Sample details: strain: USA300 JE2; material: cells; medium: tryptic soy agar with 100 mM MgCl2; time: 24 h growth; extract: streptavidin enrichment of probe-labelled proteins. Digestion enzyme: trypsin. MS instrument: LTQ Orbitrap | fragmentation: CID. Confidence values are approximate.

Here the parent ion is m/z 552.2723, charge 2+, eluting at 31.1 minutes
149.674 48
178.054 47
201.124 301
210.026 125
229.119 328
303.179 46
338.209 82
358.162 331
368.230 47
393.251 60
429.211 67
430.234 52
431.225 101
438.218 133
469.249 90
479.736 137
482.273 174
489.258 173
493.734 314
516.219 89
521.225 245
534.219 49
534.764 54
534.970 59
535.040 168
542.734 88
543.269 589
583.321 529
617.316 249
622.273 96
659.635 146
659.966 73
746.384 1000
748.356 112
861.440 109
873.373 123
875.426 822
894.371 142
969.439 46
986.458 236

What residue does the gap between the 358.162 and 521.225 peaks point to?
The gap equals 163.063 and corresponds to tyrosine (Y), which has a residue mass of 163.063.

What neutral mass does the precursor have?
The calculation (m/z − 1.00728) × 2 returns 1102.530 Da.

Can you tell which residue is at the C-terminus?
That is valine (V).

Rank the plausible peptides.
{"DLEYTNHLV": 0.99}

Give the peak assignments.
368.230 y3, 482.273 y4, 583.321 y5, 746.384 y6, 875.426 y7, 438.218 y7++, 229.119 b2, 358.162 b3, 521.225 b4, 622.273 b5, 873.373 b7, 986.458 b8, 493.734 b8++, 429.211 y7-H2O++, 969.439 b8-NH3, 201.124 a2, 543.269 p-H2O++, 516.219 internal YTNH

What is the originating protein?
Aldo/keto reductase (GZ130_02245, A0ABD6JKX2), residues 294 to 302; the same sequence is also encoded elsewhere (other genes: 9).

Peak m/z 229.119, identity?
The ion observed at m/z 229.119 is b2. It represents the first 2 residues (DL), charge 1+.